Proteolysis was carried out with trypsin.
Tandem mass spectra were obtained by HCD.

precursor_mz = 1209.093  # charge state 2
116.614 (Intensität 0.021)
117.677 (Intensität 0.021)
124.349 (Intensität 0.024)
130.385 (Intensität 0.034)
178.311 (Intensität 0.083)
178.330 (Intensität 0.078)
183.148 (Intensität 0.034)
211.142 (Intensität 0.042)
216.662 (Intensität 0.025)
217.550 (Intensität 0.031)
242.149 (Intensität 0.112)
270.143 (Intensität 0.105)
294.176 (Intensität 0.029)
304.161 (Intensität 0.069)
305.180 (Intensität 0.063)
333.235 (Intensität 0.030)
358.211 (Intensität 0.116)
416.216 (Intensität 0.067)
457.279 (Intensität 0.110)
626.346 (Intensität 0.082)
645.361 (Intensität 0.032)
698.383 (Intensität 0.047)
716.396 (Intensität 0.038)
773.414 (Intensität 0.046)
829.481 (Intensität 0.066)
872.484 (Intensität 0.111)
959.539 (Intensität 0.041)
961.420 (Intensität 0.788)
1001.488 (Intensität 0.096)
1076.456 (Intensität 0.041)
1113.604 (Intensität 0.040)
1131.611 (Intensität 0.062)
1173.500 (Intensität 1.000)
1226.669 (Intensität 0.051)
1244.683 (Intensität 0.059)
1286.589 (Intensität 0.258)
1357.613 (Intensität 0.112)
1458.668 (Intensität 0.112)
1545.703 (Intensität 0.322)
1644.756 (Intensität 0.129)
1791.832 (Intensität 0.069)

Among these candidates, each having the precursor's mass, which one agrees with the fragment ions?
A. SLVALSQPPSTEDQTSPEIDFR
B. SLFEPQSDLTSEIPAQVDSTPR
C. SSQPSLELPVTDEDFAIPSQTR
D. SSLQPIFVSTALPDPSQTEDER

The answer is D. Per candidate, the matched b and y ions number 0 for A, 0 for B, 0 for C and 17 for D.

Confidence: confident, 99%
Fragment assignments:
- 1173.500: y10
- 961.420: y8
- 1545.703: y14
- 1286.589: y11
- 1644.756: y15
- 358.211: internal-PIF
- 1357.613: y12
- 242.149: internal-LQ
- 1458.668: y13
- 872.484: b8
- 457.279: internal-PIFV
- 270.143: b3-H2O
- 1001.488: y18 2+
- 626.346: b6
- 304.161: y2
- 1791.832: y16
- 416.216: b4
- 1131.611: b11
- 1244.683: b12
- 1226.669: b12-H2O
- 773.414: b7
- 211.142: internal-PI
- 1076.456: y9
- 1113.604: b11-H2O
- 183.148: internal-PI-CO
- 645.361: internal-PIFVST